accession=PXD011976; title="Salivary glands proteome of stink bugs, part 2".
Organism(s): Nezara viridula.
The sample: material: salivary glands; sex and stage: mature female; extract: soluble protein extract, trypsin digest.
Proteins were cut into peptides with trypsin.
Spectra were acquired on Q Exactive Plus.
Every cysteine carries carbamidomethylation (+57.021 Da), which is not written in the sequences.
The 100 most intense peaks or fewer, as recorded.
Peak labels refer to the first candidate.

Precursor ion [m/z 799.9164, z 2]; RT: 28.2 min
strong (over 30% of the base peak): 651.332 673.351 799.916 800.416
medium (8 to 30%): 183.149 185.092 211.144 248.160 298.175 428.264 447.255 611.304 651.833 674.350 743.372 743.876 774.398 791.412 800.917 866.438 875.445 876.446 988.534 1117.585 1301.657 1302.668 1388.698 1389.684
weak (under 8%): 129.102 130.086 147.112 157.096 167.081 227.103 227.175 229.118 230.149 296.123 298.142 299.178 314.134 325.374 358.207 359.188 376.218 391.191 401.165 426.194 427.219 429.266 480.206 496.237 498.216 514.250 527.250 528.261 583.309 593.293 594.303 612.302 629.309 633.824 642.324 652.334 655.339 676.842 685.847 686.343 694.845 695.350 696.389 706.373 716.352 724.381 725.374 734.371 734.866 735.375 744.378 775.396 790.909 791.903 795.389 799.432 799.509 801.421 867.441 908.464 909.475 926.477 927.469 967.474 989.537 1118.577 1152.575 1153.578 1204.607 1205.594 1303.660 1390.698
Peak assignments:
147.112  y1 +K
248.160  y2 +T
376.218  y3 +Q
447.255  y4 +A
673.351  y6 +PE
774.398  y7 +T
875.445  y8 +T
988.534  y9 +L
1204.607  y11 +SE
1301.657  y12 +P
651.332  y12^2+
1388.698  y13 +S
694.845  y13^2+
743.372  y14^2+ +P
211.144  b2 +LP
298.175  b3 +S
611.304  b6 +PSE
724.381  b7 +L
926.477  b9 +TT
1152.575  b11 +PE
129.102  y1-H2O
130.086  y1-NH3
230.149  y2-H2O
358.207  y3-H2O
359.188  y3-NH3
655.339  y6-H2O
642.324  y12-H2O^2+
685.847  y13-H2O^2+
734.371  y14-H2O^2+
593.293  b6-H2O
706.373  b7-H2O
908.464  b9-H2O
1205.594  b12-H2O
183.149  a2
583.309  a6
696.389  a7
790.909  prec-H2O^2+
799.916  prec^2+
157.096  PS-CO internal
167.081  PS-H2O internal
185.092  PS internal
227.103  PE internal
296.123  PSE-H2O internal
298.142  PEA internal
314.134  PSE internal
401.165  SPSE internal
426.194  PEAQ internal
427.219  PSEL internal
498.216  PSPSE internal
528.261  PSELT internal
629.309  PSELTT internal
299.178  b3 isotope
612.302  b6 isotope
651.833  y12^2+ isotope
652.334  y12^2+ 2nd isotope
674.350  y6 isotope
686.343  y13-H2O^2+ isotope
695.350  y13^2+ isotope
743.876  y14^2+ isotope
744.378  y14^2+ 2nd isotope
775.396  y7 isotope
791.412  prec-H2O^2+ isotope
800.416  prec^2+ isotope
800.917  prec^2+ 2nd isotope
801.421  prec^2+ 3rd isotope
876.446  y8 isotope
909.475  b9-H2O isotope
989.537  y9 isotope
1153.578  b11 isotope
1302.668  y12 isotope
1303.660  y12 2nd isotope
Best match: LPSPSELTTPEAQTK (prob. 0.99)
Elemental formula: C69H115N17O26; Calculated monoisotopic mass: 1597.8199 Da; Cleavages seen: 12 of 14; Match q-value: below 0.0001; Neutral mass: 1597.818 Da; Stretches of unproven order: S5-E6, P10-E11